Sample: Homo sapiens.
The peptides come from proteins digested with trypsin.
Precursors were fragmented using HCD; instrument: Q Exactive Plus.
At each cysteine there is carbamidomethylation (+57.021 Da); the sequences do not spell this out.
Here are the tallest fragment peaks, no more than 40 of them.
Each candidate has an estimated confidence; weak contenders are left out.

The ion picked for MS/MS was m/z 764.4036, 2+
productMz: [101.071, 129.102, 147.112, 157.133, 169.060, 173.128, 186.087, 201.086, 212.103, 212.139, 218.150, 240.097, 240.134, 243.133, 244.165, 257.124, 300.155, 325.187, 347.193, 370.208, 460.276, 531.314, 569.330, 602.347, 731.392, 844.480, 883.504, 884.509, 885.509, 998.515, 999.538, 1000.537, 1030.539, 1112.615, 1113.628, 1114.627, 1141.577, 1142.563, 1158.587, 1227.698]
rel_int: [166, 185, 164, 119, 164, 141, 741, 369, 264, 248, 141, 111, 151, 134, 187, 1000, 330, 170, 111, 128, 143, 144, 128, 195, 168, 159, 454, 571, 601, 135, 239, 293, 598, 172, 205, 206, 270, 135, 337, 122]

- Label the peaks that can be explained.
  y(1) +K = 147.112, y(2) +A = 218.150, y(3) +E = 347.193, y(4) +L = 460.276, y(5) +A = 531.314, y(6) +A = 602.347, y(7) +E = 731.392, y(8) +L = 844.480, y(10) +GE = 1030.539, b(2) +GQ = 186.087, b(3) +A = 257.124, b(4) +L = 370.208, y(1)-H2O = 129.102, y(11)-NH3 = 1141.577, b(2)-NH3 = 169.060, b(3)-NH3 = 240.097, internal EA = 201.086, internal EL = 243.133, internal GEL = 300.155, imm. Q = 101.071

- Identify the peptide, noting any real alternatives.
  - GQALQGELEAALEAK (0.99)